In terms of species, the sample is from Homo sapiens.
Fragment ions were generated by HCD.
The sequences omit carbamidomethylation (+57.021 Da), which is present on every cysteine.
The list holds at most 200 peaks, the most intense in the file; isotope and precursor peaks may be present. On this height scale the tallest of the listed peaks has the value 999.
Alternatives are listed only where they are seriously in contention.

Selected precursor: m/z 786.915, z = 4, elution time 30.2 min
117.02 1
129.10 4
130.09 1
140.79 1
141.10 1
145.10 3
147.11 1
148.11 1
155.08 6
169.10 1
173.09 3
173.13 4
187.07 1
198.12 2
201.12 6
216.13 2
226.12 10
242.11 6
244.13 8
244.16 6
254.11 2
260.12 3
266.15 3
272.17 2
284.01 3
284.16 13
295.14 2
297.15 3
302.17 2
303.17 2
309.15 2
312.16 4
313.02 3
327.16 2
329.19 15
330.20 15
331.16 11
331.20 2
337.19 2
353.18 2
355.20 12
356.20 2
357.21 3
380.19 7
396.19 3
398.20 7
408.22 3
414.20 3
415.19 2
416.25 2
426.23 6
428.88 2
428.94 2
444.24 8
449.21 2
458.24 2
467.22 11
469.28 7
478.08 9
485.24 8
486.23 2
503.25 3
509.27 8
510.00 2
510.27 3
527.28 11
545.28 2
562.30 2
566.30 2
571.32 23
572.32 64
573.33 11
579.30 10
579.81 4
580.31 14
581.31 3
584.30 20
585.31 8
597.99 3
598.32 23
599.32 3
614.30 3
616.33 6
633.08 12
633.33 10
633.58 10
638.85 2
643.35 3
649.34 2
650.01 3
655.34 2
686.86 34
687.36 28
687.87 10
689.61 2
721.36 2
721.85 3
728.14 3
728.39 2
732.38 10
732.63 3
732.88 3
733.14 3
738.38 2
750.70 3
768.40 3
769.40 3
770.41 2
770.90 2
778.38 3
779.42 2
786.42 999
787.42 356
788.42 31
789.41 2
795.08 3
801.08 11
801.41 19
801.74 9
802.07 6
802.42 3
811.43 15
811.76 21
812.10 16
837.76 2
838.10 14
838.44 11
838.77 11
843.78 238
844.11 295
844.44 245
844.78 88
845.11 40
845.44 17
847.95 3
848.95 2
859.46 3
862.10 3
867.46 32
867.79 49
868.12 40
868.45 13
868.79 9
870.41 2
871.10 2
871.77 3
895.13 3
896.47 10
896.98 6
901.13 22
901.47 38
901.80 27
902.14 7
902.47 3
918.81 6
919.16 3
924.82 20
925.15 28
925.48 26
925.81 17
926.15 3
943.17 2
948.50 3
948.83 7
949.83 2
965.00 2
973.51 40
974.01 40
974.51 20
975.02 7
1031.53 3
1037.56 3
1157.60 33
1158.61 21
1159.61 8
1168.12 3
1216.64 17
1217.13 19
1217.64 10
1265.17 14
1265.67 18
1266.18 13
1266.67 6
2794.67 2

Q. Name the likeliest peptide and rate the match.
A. LSTAATAPPSSSKPGPPPQSKPNSSFRPPQK (confidence 0.99)

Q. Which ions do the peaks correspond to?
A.
  147.11 y1
  469.28 y4
  859.46 y7
  1157.60 y10
  579.30 y10²⁺
  643.35 y11²⁺
  686.86 y12²⁺
  847.95 y15²⁺
  896.47 y16²⁺
  597.99 y16³⁺
  973.51 y18²⁺
  649.34 y18³⁺
  1037.56 y19²⁺
  1168.12 y22²⁺
  1216.64 y23²⁺
  811.43 y23³⁺
  1265.17 y24²⁺
  843.78 y24³⁺
  867.46 y25³⁺
  901.13 y26³⁺
  924.82 y27³⁺
  948.50 y28³⁺
  201.12 b2
  302.17 b3
  444.24 b5
  616.33 b7
  129.10 y1-H2O
  130.09 y1-NH3
  965.00 y18-NH3²⁺
  284.16 b3-H2O
  355.20 b4-H2O
  426.23 b5-H2O
  527.28 b6-H2O
  598.32 b7-H2O
  173.13 a2
  416.25 a5
  141.10 internal AP-CO
  145.10 internal TA-CO
  155.08 internal PG
  169.10 internal AP
  173.09 internal TA
  198.12 internal PQ-CO
  216.13 internal SK
  226.12 internal PQ
  242.11 internal STA-H2O
  244.13 internal TAA
  260.12 internal STA
  266.15 internal APP
  303.17 internal SSK
  331.16 internal STAA
  353.18 internal APPS
  584.30 internal PPSSSK
  356.20 b4-H2O isotope
  579.81 y10²⁺ isotope
  585.31 internal PPSSSK isotope
  599.32 b7-H2O isotope
  687.36 y12²⁺ isotope
  687.87 y12²⁺ 2nd isotope
  811.76 y23³⁺ isotope
  812.10 y23³⁺ 2nd isotope
  844.11 y24³⁺ isotope
  844.44 y24³⁺ 2nd isotope
  844.78 y24³⁺ 3rd isotope
  867.79 y25³⁺ isotope
  868.12 y25³⁺ 2nd isotope
  896.98 y16²⁺ isotope
  901.47 y26³⁺ isotope
  901.80 y26³⁺ 2nd isotope
  902.14 y26³⁺ 3rd isotope
  925.15 y27³⁺ isotope
  925.48 y27³⁺ 2nd isotope
  925.81 y27³⁺ 3rd isotope
  948.83 y28³⁺ isotope
  974.01 y18²⁺ isotope
  974.51 y18²⁺ 2nd isotope
  975.02 y18²⁺ 3rd isotope
  1158.61 y10 isotope
  1159.61 y10 2nd isotope
  1265.67 y24²⁺ isotope
  1266.18 y24²⁺ 2nd isotope
  1266.67 y24²⁺ 3rd isotope

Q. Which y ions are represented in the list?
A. y1, y4, y7, y10, y11, y12, y15, y16, y18, y19, y22, y23, y24, y25, y26, y27 and y28.